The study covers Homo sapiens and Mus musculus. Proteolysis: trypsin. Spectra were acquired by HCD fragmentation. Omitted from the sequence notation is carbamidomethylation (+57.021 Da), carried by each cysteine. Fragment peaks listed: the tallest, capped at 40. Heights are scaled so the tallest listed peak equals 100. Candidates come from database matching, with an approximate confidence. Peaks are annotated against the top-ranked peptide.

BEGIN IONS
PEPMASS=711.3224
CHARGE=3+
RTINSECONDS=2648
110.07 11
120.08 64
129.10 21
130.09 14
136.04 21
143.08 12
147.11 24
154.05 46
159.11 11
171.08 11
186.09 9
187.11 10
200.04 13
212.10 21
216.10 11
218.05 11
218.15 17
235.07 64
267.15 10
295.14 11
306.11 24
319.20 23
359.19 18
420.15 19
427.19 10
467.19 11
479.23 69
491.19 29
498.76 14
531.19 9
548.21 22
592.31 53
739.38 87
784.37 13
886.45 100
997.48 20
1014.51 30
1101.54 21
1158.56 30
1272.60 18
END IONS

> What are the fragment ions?
147.11 = y1 | 218.15 = y2 | 319.20 = y3 | 479.23 = y4 | 592.31 = y5 | 739.38 = y6 | 886.45 = y7 | 1014.51 = y8 | 1101.54 = y9 | 1158.56 = y10 | 1272.60 = y11 | 235.07 = b2 | 306.11 = b3 | 420.15 = b4 | 491.19 = b5 | 548.21 = b6 | 129.10 = y1-H2O | 130.09 = y1-NH3 | 997.48 = y8-NH3 | 498.76 = y8-H2O²⁺ | 784.37 = y14-NH3²⁺ | 171.08 = b2-CH4SO | 427.19 = b5-CH4SO | 531.19 = b6-NH3 | 186.09 = int AN | 212.10 = int PN | 216.10 = int NT | 267.15 = int FF-CO | 295.14 = int FF | 120.08 = immonium F

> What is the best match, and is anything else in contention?
SM[Oxidation]ANAGPNTNGSQFFICTAK
Assignment confidence: high, 99%

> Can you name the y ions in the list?
y1, y2, y3, y4, y5, y6, y7, y8, y9, y10 and y11.

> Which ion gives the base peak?
Ion: y7. m/z: 886.45. Corresponds to the last 7 residues (FFICTAK), charge 1+.

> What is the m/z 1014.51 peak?
Identity of m/z 1014.51: y8 - the last 8 residues (QFFICTAK), charge 1+.

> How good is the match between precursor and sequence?
The mass error is -0.4 ppm, as the calculated m/z is 711.3227.